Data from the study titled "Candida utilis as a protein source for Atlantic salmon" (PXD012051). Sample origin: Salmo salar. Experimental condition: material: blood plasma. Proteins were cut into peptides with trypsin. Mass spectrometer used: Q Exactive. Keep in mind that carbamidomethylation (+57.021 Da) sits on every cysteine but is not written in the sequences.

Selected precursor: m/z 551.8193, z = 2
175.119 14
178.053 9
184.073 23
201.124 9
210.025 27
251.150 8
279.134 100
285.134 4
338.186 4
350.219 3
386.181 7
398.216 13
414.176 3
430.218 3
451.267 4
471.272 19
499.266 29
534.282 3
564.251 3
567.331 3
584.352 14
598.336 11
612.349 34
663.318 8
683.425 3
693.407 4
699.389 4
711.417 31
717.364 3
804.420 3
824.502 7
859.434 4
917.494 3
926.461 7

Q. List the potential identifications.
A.
1. LTFHIVLPY | 0.98

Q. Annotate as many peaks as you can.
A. 251.150 = int HI, 279.134 = y2, 285.134 = int FH, 350.219 = int HIV, 386.181 = int TFH, 398.216 = int FHI, 471.272 = a4, 499.266 = b4, 584.352 = a5, 612.349 = b5, 683.425 = a6, 693.407 = b6-H2O, 711.417 = b6, 824.502 = b7

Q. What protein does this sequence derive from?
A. Selenoprotein Pb (selenop2, A0A1S3LYL7), residues 151 to 159.